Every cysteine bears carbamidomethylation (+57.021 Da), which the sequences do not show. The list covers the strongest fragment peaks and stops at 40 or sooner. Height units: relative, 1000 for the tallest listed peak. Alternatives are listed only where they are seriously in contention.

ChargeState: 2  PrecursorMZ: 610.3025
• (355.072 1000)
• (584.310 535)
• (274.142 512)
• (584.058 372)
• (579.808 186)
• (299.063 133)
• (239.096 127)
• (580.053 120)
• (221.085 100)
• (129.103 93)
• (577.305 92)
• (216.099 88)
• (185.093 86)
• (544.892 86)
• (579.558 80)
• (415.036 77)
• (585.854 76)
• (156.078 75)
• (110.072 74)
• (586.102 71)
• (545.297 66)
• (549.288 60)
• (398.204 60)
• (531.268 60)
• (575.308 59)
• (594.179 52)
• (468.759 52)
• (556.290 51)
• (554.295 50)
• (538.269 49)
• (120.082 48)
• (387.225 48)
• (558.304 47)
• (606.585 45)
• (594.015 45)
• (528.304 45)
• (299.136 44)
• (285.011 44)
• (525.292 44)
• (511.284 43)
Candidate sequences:
1) SQTVSAVCLPSA, probability 60%
2) something else, probability 40%
Peaks accounted for: 274.142: y3, 387.225: y4, 216.099: b2, 299.136: b3-H2O, 398.204: b4-H2O

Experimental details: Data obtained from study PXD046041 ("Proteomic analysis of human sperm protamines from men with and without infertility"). Origin (species): Homo sapiens. Experimental condition: material: sperm; extract: acid-extracted protamines, gel bands of protamine 1 and 2. Digestion protease: chymotrypsin. Recorded on Orbitrap Fusion Lumos.